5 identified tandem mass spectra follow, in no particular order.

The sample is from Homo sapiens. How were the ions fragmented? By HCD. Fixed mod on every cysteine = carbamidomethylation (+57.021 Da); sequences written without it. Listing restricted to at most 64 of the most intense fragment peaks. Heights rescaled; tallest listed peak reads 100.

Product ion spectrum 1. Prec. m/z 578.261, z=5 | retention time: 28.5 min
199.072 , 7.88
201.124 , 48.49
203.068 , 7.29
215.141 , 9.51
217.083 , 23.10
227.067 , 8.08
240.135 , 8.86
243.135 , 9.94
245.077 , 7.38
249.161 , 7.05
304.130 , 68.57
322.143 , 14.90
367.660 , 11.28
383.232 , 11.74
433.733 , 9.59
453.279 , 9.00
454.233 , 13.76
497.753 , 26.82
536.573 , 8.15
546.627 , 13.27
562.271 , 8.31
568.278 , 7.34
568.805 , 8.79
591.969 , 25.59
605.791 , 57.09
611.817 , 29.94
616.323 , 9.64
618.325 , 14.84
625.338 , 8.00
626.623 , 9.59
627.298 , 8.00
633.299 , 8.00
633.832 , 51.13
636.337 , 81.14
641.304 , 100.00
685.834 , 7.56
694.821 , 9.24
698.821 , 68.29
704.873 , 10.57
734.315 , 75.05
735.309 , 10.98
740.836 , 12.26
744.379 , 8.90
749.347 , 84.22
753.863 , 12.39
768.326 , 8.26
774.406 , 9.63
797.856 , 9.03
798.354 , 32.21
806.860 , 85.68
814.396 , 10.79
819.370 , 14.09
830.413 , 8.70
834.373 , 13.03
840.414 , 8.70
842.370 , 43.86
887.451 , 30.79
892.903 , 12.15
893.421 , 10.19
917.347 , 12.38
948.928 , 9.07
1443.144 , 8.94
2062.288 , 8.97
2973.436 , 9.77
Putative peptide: SLLDNTESDQTADTDASESHHSTNRR
Match confidence: probable, 90%
Next best: none close
PTMs: none | Cleavages seen: 11 of 25 | Source protein: RNA-binding protein FXR1 (FXR1, P51114) | Position in protein: 478-503
Fragment annotation:
199.072 , 7.88 "internal ES-H2O"
201.124 , 48.49 "b_2"
203.068 , 7.29 "internal SD"
215.141 , 9.51 "?"
217.083 , 23.10 "internal ES"
227.067 , 8.08 "?"
240.135 , 8.86 "?"
243.135 , 9.94 "?"
245.077 , 7.38 "?"
249.161 , 7.05 "?"
304.130 , 68.57 "?"
322.143 , 14.90 "?"
367.660 , 11.28 "?"
383.232 , 11.74 "?"
433.733 , 9.59 "?"
453.279 , 9.00 "?"
454.233 , 13.76 "y_7++"
497.753 , 26.82 "y_8++"
536.573 , 8.15 "?"
546.627 , 13.27 "?"
562.271 , 8.31 "y_9++"
568.278 , 7.34 "?"
568.805 , 8.79 "?"
591.969 , 25.59 "?"
605.791 , 57.09 "y_10++"
611.817 , 29.94 "?"
616.323 , 9.64 "y_5-NH3"
618.325 , 14.84 "?"
625.338 , 8.00 "?"
626.623 , 9.59 "?"
627.298 , 8.00 "b_6-NH3"
633.299 , 8.00 "?"
633.832 , 51.13 "?"
636.337 , 81.14 "?"
641.304 , 100.00 "y_11++"
685.834 , 7.56 "?"
694.821 , 9.24 "?"
698.821 , 68.29 "y_12++"
704.873 , 10.57 "?"
734.315 , 75.05 "?"
735.309 , 10.98 "?"
740.836 , 12.26 "y_13-NH3++"
744.379 , 8.90 "?"
749.347 , 84.22 "y_13++"
753.863 , 12.39 "?"
768.326 , 8.26 "?"
774.406 , 9.63 "?"
797.856 , 9.03 "y_14-H2O++"
798.354 , 32.21 "y_14-NH3++"
806.860 , 85.68 "y_14++"
814.396 , 10.79 "?"
819.370 , 14.09 "?"
830.413 , 8.70 "?"
834.373 , 13.03 "?"
840.414 , 8.70 "?"
842.370 , 43.86 "y_15++"
887.451 , 30.79 "?"
892.903 , 12.15 "y_16++"
893.421 , 10.19 "?"
917.347 , 12.38 "?"
948.928 , 9.07 "?"
1443.144 , 8.94 "?"
2062.288 , 8.97 "?"
2973.436 , 9.77 "?"

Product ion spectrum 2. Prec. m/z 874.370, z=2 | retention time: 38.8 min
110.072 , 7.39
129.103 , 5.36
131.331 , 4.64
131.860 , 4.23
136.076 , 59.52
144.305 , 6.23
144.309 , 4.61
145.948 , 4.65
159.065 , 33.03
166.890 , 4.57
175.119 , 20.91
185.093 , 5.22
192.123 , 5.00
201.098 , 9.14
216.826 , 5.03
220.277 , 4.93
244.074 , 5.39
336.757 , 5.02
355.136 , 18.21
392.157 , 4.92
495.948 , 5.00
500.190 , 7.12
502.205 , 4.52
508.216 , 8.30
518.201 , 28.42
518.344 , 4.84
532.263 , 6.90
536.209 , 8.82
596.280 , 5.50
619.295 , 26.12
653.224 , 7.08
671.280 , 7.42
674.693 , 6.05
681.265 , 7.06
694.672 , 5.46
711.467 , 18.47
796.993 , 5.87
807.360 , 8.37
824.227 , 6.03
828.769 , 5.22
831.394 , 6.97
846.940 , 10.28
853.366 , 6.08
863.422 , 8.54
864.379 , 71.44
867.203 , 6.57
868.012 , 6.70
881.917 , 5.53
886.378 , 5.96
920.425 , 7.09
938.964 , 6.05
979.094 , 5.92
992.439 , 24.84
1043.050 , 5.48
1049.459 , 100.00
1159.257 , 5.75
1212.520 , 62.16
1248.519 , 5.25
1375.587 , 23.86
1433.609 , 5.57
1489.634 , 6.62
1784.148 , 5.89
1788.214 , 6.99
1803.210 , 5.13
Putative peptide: GGGSGGYYGQGGMSGGGWR
Match confidence: secure, 99%
Next best: none close
PTMs: none | Cleavages seen: 10 of 18 | Source protein: Heterogeneous nuclear ribonucleoprotein H3 (HNRNPH3, P31942) | Position in protein: 325-343
Fragment annotation:
110.072 , 7.39 "?"
129.103 , 5.36 "?"
131.331 , 4.64 "?"
131.860 , 4.23 "?"
136.076 , 59.52 "imm Y"
144.305 , 6.23 "?"
144.309 , 4.61 "?"
145.948 , 4.65 "?"
159.065 , 33.03 "?"
166.890 , 4.57 "?"
175.119 , 20.91 "y_1"
185.093 , 5.22 "?"
192.123 , 5.00 "?"
201.098 , 9.14 "?"
216.826 , 5.03 "?"
220.277 , 4.93 "?"
244.074 , 5.39 "?"
336.757 , 5.02 "?"
355.136 , 18.21 "b_6-H2O"
392.157 , 4.92 "?"
495.948 , 5.00 "?"
500.190 , 7.12 "?"
502.205 , 4.52 "?"
508.216 , 8.30 "a_7"
518.201 , 28.42 "b_7-H2O"
518.344 , 4.84 "?"
532.263 , 6.90 "y_5"
536.209 , 8.82 "b_7"
596.280 , 5.50 "?"
619.295 , 26.12 "y_6"
653.224 , 7.08 "?"
671.280 , 7.42 "?"
674.693 , 6.05 "?"
681.265 , 7.06 "b_8-H2O"
694.672 , 5.46 "?"
711.467 , 18.47 "?"
796.993 , 5.87 "?"
807.360 , 8.37 "y_8"
824.227 , 6.03 "?"
828.769 , 5.22 "?"
831.394 , 6.97 "?"
846.940 , 10.28 "?"
853.366 , 6.08 "?"
863.422 , 8.54 "?"
864.379 , 71.44 "y_9"
867.203 , 6.57 "?"
868.012 , 6.70 "?"
881.917 , 5.53 "?"
886.378 , 5.96 "?"
920.425 , 7.09 "?"
938.964 , 6.05 "?"
979.094 , 5.92 "?"
992.439 , 24.84 "y_10"
1043.050 , 5.48 "?"
1049.459 , 100.00 "y_11"
1159.257 , 5.75 "?"
1212.520 , 62.16 "y_12"
1248.519 , 5.25 "?"
1375.587 , 23.86 "y_13"
1433.609 , 5.57 "?"
1489.634 , 6.62 "y_15"
1784.148 , 5.89 "?"
1788.214 , 6.99 "?"
1803.210 , 5.13 "?"

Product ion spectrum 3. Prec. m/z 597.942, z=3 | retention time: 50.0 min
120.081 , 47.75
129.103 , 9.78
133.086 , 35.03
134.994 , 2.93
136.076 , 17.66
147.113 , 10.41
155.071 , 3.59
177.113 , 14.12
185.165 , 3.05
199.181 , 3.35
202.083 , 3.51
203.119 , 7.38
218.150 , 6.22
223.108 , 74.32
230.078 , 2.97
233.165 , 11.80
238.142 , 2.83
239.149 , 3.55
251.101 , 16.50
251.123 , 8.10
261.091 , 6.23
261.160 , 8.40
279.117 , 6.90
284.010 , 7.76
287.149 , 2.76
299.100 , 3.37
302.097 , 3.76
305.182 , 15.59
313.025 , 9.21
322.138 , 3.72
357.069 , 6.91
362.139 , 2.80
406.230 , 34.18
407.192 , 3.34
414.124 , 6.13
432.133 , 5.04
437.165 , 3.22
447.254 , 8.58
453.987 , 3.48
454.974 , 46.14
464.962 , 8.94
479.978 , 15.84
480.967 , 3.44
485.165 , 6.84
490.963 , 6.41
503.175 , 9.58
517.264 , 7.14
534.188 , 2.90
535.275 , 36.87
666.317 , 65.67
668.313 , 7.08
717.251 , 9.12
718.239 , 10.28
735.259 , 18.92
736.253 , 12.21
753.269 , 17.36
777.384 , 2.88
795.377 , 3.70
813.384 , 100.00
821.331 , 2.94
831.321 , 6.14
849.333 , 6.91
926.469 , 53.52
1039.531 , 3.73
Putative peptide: SYADDNSLLFMETSAK
Match confidence: secure, 99%
Next best: none close
PTMs: none | Cleavages seen: 12 of 15 | Source protein: Ras-related protein Rab-5A (RAB5A, P20339) | Position in protein: 150-165
Fragment annotation:
120.081 , 47.75 "imm F"
129.103 , 9.78 "y_1-H2O"
133.086 , 35.03 "?"
134.994 , 2.93 "?"
136.076 , 17.66 "imm Y"
147.113 , 10.41 "y_1"
155.071 , 3.59 "?"
177.113 , 14.12 "?"
185.165 , 3.05 "?"
199.181 , 3.35 "?"
202.083 , 3.51 "internal NS"
203.119 , 7.38 "?"
218.150 , 6.22 "y_2"
223.108 , 74.32 "a_2"
230.078 , 2.97 "internal DN"
233.165 , 11.80 "internal LF-CO"
238.142 , 2.83 "?"
239.149 , 3.55 "?"
251.101 , 16.50 "b_2"
251.123 , 8.10 "internal FM-CO"
261.091 , 6.23 "internal ME"
261.160 , 8.40 "internal LF"
279.117 , 6.90 "internal FM"
284.010 , 7.76 "?"
287.149 , 2.76 "?"
299.100 , 3.37 "?"
302.097 , 3.76 "internal ADD"
305.182 , 15.59 "y_3"
313.025 , 9.21 "?"
322.138 , 3.72 "b_3"
357.069 , 6.91 "?"
362.139 , 2.80 "internal MET"
406.230 , 34.18 "y_4"
407.192 , 3.34 "y_7++"
414.124 , 6.13 "?"
432.133 , 5.04 "?"
437.165 , 3.22 "b_4"
447.254 , 8.58 "?"
453.987 , 3.48 "?"
454.974 , 46.14 "?"
464.962 , 8.94 "?"
479.978 , 15.84 "?"
480.967 , 3.44 "?"
485.165 , 6.84 "?"
490.963 , 6.41 "?"
503.175 , 9.58 "?"
517.264 , 7.14 "y_5-H2O"
534.188 , 2.90 "b_5-H2O"
535.275 , 36.87 "y_5"
666.317 , 65.67 "y_6"
668.313 , 7.08 "?"
717.251 , 9.12 "?"
718.239 , 10.28 "?"
735.259 , 18.92 "b_7-H2O"
736.253 , 12.21 "b_7-NH3"
753.269 , 17.36 "b_7"
777.384 , 2.88 "?"
795.377 , 3.70 "y_7-H2O"
813.384 , 100.00 "y_7"
821.331 , 2.94 "?"
831.321 , 6.14 "?"
849.333 , 6.91 "b_8-NH3"
926.469 , 53.52 "y_8"
1039.531 , 3.73 "?"

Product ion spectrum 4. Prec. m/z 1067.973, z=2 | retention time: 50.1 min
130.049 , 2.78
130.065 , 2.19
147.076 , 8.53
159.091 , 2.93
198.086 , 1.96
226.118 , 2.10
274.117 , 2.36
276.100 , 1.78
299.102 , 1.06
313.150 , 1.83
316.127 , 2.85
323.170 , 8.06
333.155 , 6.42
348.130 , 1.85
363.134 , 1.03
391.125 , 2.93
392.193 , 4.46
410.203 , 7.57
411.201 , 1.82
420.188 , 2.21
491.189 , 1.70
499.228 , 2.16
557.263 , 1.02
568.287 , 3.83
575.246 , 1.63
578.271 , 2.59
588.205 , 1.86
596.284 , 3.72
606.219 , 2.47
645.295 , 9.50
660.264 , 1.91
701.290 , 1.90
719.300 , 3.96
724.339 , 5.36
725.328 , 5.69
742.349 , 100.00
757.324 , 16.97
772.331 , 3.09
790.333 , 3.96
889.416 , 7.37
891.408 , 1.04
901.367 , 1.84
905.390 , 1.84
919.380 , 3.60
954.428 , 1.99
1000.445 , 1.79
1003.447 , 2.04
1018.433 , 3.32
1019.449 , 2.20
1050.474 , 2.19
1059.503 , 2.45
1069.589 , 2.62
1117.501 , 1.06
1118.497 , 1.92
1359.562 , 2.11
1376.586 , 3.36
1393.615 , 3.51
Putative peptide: GSAM[+15.9949]QDLAEVNNFPPQSWQ
Match confidence: secure, 99%
Next best: none close
PTMs: oxidation on M4 | Cleavages seen: 13 of 18 | Source protein: AP-1 complex subunit gamma-1 (AP1G1, O43747) | Position in protein: 804-822
Fragment annotation:
130.049 , 2.78 "y_1-NH3"
130.065 , 2.19 "?"
147.076 , 8.53 "y_1"
159.091 , 2.93 "imm W"
198.086 , 1.96 "b_3-H2O"
226.118 , 2.10 "internal PQ"
274.117 , 2.36 "internal SW"
276.100 , 1.78 "internal M[+15.9949]Q"
299.102 , 1.06 "?"
313.150 , 1.83 "internal PQS"
316.127 , 2.85 "y_2-NH3"
323.170 , 8.06 "internal PPQ"
333.155 , 6.42 "y_2"
348.130 , 1.85 "?"
363.134 , 1.03 "b_4"
391.125 , 2.93 "internal M[+15.9949]QD"
392.193 , 4.46 "?"
410.203 , 7.57 "internal PPQS"
411.201 , 1.82 "?"
420.188 , 2.21 "y_3"
491.189 , 1.70 "b_5"
499.228 , 2.16 "internal PQSW"
557.263 , 1.02 "?"
568.287 , 3.83 "?"
575.246 , 1.63 "?"
578.271 , 2.59 "?"
588.205 , 1.86 "b_6-H2O"
596.284 , 3.72 "internal PPQSW"
606.219 , 2.47 "b_6"
645.295 , 9.50 "y_5"
660.264 , 1.91 "?"
701.290 , 1.90 "b_7-H2O"
719.300 , 3.96 "b_7"
724.339 , 5.36 "y_6-H2O"
725.328 , 5.69 "y_6-NH3"
742.349 , 100.00 "y_6"
757.324 , 16.97 "?"
772.331 , 3.09 "b_8-H2O"
790.333 , 3.96 "b_8"
889.416 , 7.37 "y_7"
891.408 , 1.04 "?"
901.367 , 1.84 "b_9-H2O"
905.390 , 1.84 "?"
919.380 , 3.60 "b_9"
954.428 , 1.99 "?"
1000.445 , 1.79 "b_10-H2O"
1003.447 , 2.04 "?"
1018.433 , 3.32 "?"
1019.449 , 2.20 "?"
1050.474 , 2.19 "?"
1059.503 , 2.45 "?"
1069.589 , 2.62 "?"
1117.501 , 1.06 "y_9"
1118.497 , 1.92 "?"
1359.562 , 2.11 "?"
1376.586 , 3.36 "b_13-NH3"
1393.615 , 3.51 "b_13"

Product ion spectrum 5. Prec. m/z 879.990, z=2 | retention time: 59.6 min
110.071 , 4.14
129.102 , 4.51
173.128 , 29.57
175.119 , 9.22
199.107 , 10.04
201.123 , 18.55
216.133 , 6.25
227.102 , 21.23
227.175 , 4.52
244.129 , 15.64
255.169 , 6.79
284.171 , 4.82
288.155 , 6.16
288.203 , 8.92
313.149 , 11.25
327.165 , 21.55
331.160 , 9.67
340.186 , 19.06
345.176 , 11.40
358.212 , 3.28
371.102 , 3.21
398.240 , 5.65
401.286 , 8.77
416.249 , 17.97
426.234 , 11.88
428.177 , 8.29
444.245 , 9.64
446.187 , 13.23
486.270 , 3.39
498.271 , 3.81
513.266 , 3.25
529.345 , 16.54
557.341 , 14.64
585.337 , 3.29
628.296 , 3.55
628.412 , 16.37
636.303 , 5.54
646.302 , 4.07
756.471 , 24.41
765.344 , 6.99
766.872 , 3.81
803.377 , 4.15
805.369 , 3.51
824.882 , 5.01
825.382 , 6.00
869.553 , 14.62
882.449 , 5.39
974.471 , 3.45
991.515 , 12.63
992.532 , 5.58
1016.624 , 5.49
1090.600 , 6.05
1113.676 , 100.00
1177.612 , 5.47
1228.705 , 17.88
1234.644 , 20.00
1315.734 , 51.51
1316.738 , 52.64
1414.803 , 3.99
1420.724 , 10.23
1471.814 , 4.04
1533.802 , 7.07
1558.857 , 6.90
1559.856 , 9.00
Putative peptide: SISGVSDPFLQVQILR
Match confidence: secure, 99%
Next best: none close
PTMs: none | Cleavages seen: 14 of 15 | Source protein: AP-1 complex subunit gamma-like 2 (AP1G2, O75843) | Position in protein: 237-252
Fragment annotation:
110.071 , 4.14 "?"
129.102 , 4.51 "?"
173.128 , 29.57 "a_2"
175.119 , 9.22 "y_1"
199.107 , 10.04 "?"
201.123 , 18.55 "b_2"
216.133 , 6.25 "?"
227.102 , 21.23 "?"
227.175 , 4.52 "internal IL"
244.129 , 15.64 "internal SGV"
255.169 , 6.79 "?"
284.171 , 4.82 "?"
288.155 , 6.16 "b_3"
288.203 , 8.92 "y_2"
313.149 , 11.25 "?"
327.165 , 21.55 "b_4-H2O"
331.160 , 9.67 "internal SGVS"
340.186 , 19.06 "?"
345.176 , 11.40 "b_4"
358.212 , 3.28 "internal PFL"
371.102 , 3.21 "?"
398.240 , 5.65 "?"
401.286 , 8.77 "y_3"
416.249 , 17.97 "a_5"
426.234 , 11.88 "b_5-H2O"
428.177 , 8.29 "?"
444.245 , 9.64 "b_5"
446.187 , 13.23 "?"
486.270 , 3.39 "internal PFLQ"
498.271 , 3.81 "?"
513.266 , 3.25 "b_6-H2O"
529.345 , 16.54 "y_4"
557.341 , 14.64 "y_9++"
585.337 , 3.29 "internal PFLQV"
628.296 , 3.55 "b_7-H2O"
628.412 , 16.37 "y_5"
636.303 , 5.54 "?"
646.302 , 4.07 "b_7"
756.471 , 24.41 "y_6"
765.344 , 6.99 "?"
766.872 , 3.81 "?"
803.377 , 4.15 "?"
805.369 , 3.51 "?"
824.882 , 5.01 "?"
825.382 , 6.00 "?"
869.553 , 14.62 "y_7"
882.449 , 5.39 "?"
974.471 , 3.45 "?"
991.515 , 12.63 "?"
992.532 , 5.58 "?"
1016.624 , 5.49 "y_8"
1090.600 , 6.05 "?"
1113.676 , 100.00 "y_9"
1177.612 , 5.47 "?"
1228.705 , 17.88 "y_10"
1234.644 , 20.00 "?"
1315.734 , 51.51 "y_11"
1316.738 , 52.64 "y_11 isotope"
1414.803 , 3.99 "y_12"
1420.724 , 10.23 "?"
1471.814 , 4.04 "y_13"
1533.802 , 7.07 "?"
1558.857 , 6.90 "y_14"
1559.856 , 9.00 "y_14 isotope"
Likely also present: PELWGSVLLESNPYR (2+), giving 227.102 -> b_2 | 340.186 -> b_3 | 991.515 -> y_8 | 1177.612 -> y_10 | 1234.644 -> y_11 | 1420.724 -> y_12 | 1533.802 -> y_13